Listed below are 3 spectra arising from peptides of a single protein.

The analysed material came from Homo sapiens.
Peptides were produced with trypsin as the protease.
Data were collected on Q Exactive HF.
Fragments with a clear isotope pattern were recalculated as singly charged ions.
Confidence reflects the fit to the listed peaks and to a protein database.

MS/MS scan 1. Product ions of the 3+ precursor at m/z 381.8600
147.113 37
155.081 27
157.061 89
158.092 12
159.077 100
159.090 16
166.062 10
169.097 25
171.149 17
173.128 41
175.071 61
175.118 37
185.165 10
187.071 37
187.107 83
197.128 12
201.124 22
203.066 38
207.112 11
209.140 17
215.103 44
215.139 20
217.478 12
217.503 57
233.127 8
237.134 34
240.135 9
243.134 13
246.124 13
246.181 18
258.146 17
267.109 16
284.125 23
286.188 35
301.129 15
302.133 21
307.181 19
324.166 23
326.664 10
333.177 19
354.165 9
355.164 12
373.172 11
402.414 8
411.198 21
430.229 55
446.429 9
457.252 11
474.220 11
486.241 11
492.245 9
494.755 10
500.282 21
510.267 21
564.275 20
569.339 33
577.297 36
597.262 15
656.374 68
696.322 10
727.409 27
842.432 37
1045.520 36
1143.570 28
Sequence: SDVDASSVHVK - 0.99
What each peak is: 147.113: y1+, 175.071: a2+, 203.066: b2+, 246.181: y2+, 284.125: b3-H2O+, 302.133: b3+, 324.166: SVH internal, 373.172: VDAS internal, 411.198: SSVH internal, 569.339: y5+, 656.374: y6+, 727.409: y7+, 842.432: y8+

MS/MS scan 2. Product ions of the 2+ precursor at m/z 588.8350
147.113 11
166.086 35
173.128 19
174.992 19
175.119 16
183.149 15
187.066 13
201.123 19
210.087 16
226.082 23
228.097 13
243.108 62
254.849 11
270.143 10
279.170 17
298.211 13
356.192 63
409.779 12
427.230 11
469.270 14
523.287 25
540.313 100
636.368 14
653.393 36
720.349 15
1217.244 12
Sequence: NQLLAIASSLF - 0.99
What each peak is: 166.086: y1+, 173.128: SL-CO internal, 201.123: SL internal, 226.082: b2-NH3+, 243.108: b2+, 279.170: y2+, 298.211: LLA internal, 356.192: b3+, 523.287: b5-NH3+, 540.313: b5+, 636.368: b6-NH3+, 653.393: b6+

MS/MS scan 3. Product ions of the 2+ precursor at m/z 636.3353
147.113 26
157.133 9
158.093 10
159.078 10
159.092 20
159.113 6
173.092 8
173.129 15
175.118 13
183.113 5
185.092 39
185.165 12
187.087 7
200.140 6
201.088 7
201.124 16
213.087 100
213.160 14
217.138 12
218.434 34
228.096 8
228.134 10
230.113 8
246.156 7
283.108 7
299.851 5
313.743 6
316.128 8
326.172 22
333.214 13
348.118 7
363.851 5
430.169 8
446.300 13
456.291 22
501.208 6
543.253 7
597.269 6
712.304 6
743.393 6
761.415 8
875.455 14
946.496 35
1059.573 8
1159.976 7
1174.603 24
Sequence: PDIANWELSVK - 0.99
What each peak is: 147.113: y1+, 159.092: Imm-W, 173.129: LS-CO internal, 183.113: LS-H2O internal, 185.092: a2+, 201.124: LS internal, 213.087: b2+, 316.128: WE internal, 326.172: b3+, 333.214: y3+, 430.169: NWE internal, 446.300: y4+, 501.208: ANWE internal, 543.253: NWEL internal, 761.415: y6+, 875.455: y7+, 946.496: y8+, 1059.573: y9+, 1174.603: y10+

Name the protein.
Propionyl-CoA carboxylase alpha chain, mitochondrial (PCCA, P05165).

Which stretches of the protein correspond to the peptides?
SDVDASSVHVK (94-104), NQLLAIASSLF (523-533), PDIANWELSVK (554-564).

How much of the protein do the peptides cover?
33 of its 728 residues (5%).